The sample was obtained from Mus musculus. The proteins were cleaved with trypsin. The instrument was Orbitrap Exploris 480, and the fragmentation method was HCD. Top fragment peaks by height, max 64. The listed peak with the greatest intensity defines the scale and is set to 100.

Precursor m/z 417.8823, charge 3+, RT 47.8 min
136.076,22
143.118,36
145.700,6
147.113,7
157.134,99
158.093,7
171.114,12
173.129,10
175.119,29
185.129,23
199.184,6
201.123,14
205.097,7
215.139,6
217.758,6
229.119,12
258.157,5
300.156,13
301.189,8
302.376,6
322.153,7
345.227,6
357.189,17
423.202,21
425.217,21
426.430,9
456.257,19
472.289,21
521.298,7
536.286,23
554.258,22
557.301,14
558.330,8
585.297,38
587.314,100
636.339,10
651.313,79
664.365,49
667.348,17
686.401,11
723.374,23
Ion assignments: b5 585.30 | y1 175.12 | Imm-Y 136.08 | y4 554.26 | y3 425.22 | b4 456.26 | b3 357.19 | y5 667.35 | a5 557.30 | AEV internal 300.16 | y1-NH3 158.09
Leading candidate: RAEVELEYSR (near certain)
PTMs: none
Error: -0.4 ppm
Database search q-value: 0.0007
Measured neutral mass: 1250.625 Da
Residues whose order the peaks leave open: R1-E3, Y8-S9